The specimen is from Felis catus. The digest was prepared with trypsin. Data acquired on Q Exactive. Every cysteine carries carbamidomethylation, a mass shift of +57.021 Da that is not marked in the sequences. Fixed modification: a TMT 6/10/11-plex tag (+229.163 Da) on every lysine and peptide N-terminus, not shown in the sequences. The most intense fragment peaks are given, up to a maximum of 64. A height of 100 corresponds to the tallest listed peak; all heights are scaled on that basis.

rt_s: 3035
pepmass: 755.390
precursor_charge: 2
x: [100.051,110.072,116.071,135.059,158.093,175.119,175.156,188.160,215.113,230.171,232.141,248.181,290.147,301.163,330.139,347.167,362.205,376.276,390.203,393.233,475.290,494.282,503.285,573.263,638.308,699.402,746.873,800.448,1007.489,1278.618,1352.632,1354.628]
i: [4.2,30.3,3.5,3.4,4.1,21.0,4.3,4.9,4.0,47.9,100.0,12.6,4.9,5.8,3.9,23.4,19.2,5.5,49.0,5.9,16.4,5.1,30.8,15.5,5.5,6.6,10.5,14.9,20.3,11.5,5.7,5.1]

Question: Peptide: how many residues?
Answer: The peptide is 11 residues long.

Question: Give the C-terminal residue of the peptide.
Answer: The residue is arginine (R).

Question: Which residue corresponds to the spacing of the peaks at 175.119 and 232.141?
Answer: The gap is 57.022, which matches glycine (G), residue mass 57.021.

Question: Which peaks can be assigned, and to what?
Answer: 110.072 imm. H; 158.093 y(1)-NH3; 175.119 y(1); 215.113 y(2)-NH3; 230.171 whole tag; 232.141 y(2); 330.139 y(3)-NH3; 347.167 y(3); 362.205 a(1); 390.203 b(1); 475.290 a(2); 503.285 b(2); 573.263 y(5); 699.402 b(4); 746.873 prec-NH3^2; 800.448 b(5); 1007.489 y(9); 1278.618 b(9)

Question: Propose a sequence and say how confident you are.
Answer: CLPVTHPEN[+0.9840]GR
Match probability: 99%

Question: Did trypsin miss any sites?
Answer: Zero missed sites.

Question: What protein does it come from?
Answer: Sushi domain-containing protein (CFH, A0ABI7ZF47), residues 146 to 156.